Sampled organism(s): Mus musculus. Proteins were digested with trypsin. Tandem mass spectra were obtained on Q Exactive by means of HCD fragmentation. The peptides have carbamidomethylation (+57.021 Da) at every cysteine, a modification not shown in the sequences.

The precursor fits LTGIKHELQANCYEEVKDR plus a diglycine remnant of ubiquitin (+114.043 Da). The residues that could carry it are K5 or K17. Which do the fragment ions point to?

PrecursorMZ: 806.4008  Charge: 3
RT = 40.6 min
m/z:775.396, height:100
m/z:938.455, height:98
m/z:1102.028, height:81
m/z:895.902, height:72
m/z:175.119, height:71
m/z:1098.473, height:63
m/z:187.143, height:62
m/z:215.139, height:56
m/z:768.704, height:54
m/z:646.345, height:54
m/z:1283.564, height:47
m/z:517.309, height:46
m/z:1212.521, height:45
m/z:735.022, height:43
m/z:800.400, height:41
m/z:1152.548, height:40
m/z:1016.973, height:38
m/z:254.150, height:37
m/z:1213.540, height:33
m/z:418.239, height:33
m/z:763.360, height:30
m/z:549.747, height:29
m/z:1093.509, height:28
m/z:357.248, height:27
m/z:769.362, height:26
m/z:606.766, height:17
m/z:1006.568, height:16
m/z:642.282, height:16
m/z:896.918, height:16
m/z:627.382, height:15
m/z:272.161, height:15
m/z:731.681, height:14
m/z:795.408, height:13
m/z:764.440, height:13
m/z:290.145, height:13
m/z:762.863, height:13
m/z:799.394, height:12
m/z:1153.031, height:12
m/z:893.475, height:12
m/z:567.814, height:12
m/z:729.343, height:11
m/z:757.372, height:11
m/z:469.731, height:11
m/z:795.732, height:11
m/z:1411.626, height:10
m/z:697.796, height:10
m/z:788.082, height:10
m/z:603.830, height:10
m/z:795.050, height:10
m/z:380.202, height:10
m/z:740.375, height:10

Agreement with y6 at 775.396, y14++ at 895.902 and y7 at 938.455 is found for K5 but not for K17. The peptide is LTGIK[+114.0429]HELQANCYEEVKDR, with the modification on K5.

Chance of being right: 0.99
Annotation: y6 (775.40); y7 (938.46); y17++ (1102.03); y14++ (895.90); y1 (175.12); y8 (1098.47); a2 (187.14); b2 (215.14); y18+++ (768.70); y5 (646.35); y10 (1283.56); y4 (517.31); y9 (1212.52); y17+++ (735.02); parent-H2O+++ (800.40); y18++ (1152.55); y15++ (1016.97); b3-H2O (254.15); y3 (418.24); y8++ (549.75); y17-NH3++ (1093.51); y9++ (606.77); b8 (1006.57); y10++ (642.28); b5 (627.38); b3 (272.16); b6 (764.44); y2 (290.15); y12++ (762.86); b7 (893.48); b9++ (567.81); y6-H2O (757.37); y7++ (469.73); y11 (1411.63); y11-NH3++ (697.80); internal-K[+114.0429]H (380.20); b12++ (740.38)